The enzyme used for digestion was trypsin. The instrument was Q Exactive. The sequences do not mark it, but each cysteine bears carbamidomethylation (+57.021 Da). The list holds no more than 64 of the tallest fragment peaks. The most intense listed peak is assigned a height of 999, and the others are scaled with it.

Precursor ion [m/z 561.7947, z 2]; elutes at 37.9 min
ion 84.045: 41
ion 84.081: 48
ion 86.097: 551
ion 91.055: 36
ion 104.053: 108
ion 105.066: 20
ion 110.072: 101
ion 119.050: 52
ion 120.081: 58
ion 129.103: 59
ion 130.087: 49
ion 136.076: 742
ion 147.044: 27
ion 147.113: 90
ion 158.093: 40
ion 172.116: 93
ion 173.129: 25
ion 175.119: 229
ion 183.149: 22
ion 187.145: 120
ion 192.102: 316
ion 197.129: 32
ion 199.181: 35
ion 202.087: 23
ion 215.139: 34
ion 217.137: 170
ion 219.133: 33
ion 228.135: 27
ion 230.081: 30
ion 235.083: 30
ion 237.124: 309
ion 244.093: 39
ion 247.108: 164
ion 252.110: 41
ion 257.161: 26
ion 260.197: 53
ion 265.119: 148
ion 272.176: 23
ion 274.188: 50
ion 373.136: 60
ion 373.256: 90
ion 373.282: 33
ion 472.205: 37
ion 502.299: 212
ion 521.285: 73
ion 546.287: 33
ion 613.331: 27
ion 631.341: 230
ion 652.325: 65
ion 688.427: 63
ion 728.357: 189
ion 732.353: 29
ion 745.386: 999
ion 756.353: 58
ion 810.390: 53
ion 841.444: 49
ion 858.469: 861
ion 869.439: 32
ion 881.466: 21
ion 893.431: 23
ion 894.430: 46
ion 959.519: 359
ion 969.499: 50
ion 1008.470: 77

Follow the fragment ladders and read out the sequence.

The precursor at m/z 561.7947 with charge 2+ has a neutral mass of 1121.575 Da.

y fragments, read from the C-terminus, starting with one water and one proton (19.018):
y1 175.119: +156.101 = R
y2 274.188: +99.069 = V
y3 373.256: +99.068 = V
y4 502.299: +129.043 = E
y5 631.341: +129.042 = E
y6 745.386: +114.045 = N
y7 858.469: +113.083 = L/I
y8 959.519: +101.050 = T
Interval from the last y ion to the full peptide (MH+): 163.06 = Y

Peptide: YTINEEVVR | calculated mass: 1121.572 Da. The ladders do not distinguish L from I.

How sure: 99%
Interpreted peaks: y1 at 175.12 | y2 at 274.19 | y3 at 373.26 | y4 at 502.30 | y5 at 631.34 | y6 at 745.39 | y7 at 858.47 | y8 at 959.52 | b2 at 265.12 | y1-NH3 at 158.09 | y2-NH3 at 257.16 | y5-H2O at 613.33 | y6-NH3 at 728.36 | y7-NH3 at 841.44 | b2-H2O at 247.11 | a2 at 237.12 | TI-CO internal at 187.15 | TI-H2O internal at 197.13 | TI internal at 215.14 | IN internal at 228.14 | NE internal at 244.09 | NEE internal at 373.14 | NEEV internal at 472.21 | imm(E-H2O) at 84.05 | imm(L/I) at 86.10 | imm(Y) at 136.08